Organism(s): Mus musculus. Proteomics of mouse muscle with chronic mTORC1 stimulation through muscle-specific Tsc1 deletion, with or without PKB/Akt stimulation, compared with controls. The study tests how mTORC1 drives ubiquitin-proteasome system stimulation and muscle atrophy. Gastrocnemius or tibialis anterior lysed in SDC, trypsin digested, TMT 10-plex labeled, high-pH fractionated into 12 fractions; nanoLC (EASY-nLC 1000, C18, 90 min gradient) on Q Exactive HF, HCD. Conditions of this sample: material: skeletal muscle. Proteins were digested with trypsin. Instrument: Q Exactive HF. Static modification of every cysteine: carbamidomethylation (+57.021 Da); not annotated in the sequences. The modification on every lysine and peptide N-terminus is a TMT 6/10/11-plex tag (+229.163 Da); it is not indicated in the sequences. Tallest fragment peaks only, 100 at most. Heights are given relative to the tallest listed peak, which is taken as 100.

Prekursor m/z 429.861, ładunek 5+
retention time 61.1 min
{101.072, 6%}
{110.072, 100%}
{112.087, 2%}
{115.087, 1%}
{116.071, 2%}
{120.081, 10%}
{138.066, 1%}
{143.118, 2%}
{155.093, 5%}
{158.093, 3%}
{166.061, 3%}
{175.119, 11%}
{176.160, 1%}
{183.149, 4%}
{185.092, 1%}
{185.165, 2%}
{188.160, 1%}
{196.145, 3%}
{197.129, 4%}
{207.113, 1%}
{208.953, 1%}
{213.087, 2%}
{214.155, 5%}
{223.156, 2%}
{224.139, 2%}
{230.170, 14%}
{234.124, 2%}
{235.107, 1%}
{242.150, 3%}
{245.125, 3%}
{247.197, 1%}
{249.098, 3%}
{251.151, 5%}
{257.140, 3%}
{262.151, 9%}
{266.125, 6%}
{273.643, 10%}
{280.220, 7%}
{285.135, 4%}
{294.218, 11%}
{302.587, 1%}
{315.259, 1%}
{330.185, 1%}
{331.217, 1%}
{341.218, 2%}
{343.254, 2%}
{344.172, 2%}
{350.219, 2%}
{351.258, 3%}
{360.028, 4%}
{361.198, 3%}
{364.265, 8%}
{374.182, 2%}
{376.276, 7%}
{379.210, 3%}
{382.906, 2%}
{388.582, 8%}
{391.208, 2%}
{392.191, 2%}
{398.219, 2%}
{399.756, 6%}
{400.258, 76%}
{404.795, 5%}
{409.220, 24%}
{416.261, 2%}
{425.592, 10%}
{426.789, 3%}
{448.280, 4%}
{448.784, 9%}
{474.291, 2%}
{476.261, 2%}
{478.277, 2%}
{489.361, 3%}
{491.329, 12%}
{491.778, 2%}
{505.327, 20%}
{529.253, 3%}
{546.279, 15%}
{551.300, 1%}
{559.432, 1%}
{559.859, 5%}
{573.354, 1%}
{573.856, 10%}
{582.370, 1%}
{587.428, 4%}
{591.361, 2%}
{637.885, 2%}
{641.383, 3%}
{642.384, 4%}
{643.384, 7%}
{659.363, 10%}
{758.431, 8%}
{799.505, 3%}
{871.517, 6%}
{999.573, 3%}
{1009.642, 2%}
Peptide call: KPDPLHQLVLHFSR (confidence 99%)
Modifications: only the fixed ones
Monoisotopic mass: 2144.2624 Da
Protein's organism: Mus musculus
Fragment ions: y1 (175.119) | y2 (262.151) | y3 (409.220) | y4 (546.279) | y4^2 (273.643) | y5 (659.363) | y5^2 (330.185) | y6 (758.431) | y7 (871.517) | y8 (999.573) | b1 (587.428) | b1^2 (294.218) | b3 (799.505) | b3^2 (400.258) | b4^2 (448.784) | b5 (1009.642) | b5^2 (505.327) | b6^2 (573.856) | b6^3 (382.906) | b7^2 (637.885) | b7^3 (425.592) | y1-17 (158.093) | y2-17 (245.125) | y3-18 (391.208) | y3-17 (392.191) | y4-17 (529.253) | y8-17^2 (491.778) | a1 (559.432) | internal-PD-28 (185.092) | internal-FS-28 (207.113) | internal-PD (213.087) | internal-QL-28 (214.155) | internal-LH-28 (223.156) | internal-FS (235.107) | internal-QL (242.150) | internal-LH (251.151) | internal-HF-28 (257.140) | internal-HQ (266.125) | internal-HF (285.135) | internal-QLV (341.218) | internal-VLH (350.219) | internal-LHQ (379.210) | internal-LHF (398.219) | internal-PLHQ (476.261) | internal-HQLV (478.277) | imm Q (101.072) | imm H (110.072) | imm R-17 (112.087) | imm F (120.081) | cleaved tag (230.170)